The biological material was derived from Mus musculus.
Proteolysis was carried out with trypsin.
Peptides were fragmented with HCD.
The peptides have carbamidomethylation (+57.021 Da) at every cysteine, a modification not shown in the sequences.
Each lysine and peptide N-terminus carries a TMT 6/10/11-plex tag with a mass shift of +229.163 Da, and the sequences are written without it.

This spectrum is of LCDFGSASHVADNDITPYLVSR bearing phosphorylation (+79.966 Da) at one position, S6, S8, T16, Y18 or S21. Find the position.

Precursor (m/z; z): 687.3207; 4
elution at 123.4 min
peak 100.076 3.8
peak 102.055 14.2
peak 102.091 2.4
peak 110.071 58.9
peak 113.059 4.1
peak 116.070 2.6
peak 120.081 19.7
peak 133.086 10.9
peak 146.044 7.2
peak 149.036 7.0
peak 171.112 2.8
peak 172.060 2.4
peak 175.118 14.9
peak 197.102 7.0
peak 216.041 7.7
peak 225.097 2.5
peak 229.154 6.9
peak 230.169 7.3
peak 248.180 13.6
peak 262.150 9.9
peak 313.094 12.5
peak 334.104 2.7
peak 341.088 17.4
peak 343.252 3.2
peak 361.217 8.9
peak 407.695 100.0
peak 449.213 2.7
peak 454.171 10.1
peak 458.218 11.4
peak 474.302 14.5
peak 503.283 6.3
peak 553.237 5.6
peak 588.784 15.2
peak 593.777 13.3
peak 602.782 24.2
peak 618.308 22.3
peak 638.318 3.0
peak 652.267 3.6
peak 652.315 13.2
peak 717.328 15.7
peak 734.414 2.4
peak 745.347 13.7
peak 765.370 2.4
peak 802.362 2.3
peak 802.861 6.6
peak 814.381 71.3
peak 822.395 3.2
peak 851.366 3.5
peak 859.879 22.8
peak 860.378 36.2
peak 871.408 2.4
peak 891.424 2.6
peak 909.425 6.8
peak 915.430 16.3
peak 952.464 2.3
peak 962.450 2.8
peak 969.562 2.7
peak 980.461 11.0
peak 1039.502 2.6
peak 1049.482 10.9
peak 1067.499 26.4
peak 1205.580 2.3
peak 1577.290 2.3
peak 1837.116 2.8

Placement on Y18 fits y6(2+) at 407.695, y5 at 717.328 and y6 at 814.381; placement on T16 does not. Modification at Y18 explains y2 at 262.150, y3 at 361.217 and y4 at 474.302; modification at S21 does not. The modification must be on Y18, not on S8, to fit y6(2+) at 407.695, y6 at 814.381 and b8 at 1067.499. It sits on Y18: LCDFGSASHVADNDITPY(ph)LVSR.

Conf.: very high, 99%
Assignments:
407.695 → y6(2+)
814.381 → y6
110.071 → imm H
860.378 → b14(2+) 13C
1067.499 → b8
602.782 → b9(2+)
859.879 → b14(2+)
618.308 → b3
120.081 → imm F
341.088 → internal PY(ph)
915.430 → y7
717.328 → y5
175.118 → y1
474.302 → y4
745.347 → b12(2+)
593.777 → b9-H2O(2+)
652.315 → b10(2+)
313.094 → internal PY(ph)-CO
458.218 → y7(2+)
980.461 → b7
1049.482 → b8-H2O
454.171 → internal PY(ph)L
262.150 → y2
361.217 → y3
216.041 → imm Y(ph)
230.169 → whole tag
197.102 → internal SH-CO
909.425 → b6
503.283 → b2
553.237 → internal PY(ph)LV
851.366 → b14-NH3(2+)
343.252 → b1
822.395 → b5
962.450 → b7-H2O
171.112 → internal VA
449.213 → y7-H2O(2+)
1039.502 → a8
891.424 → b6-H2O
225.097 → internal SH
765.370 → b4
952.464 → a7
802.362 → b13(2+)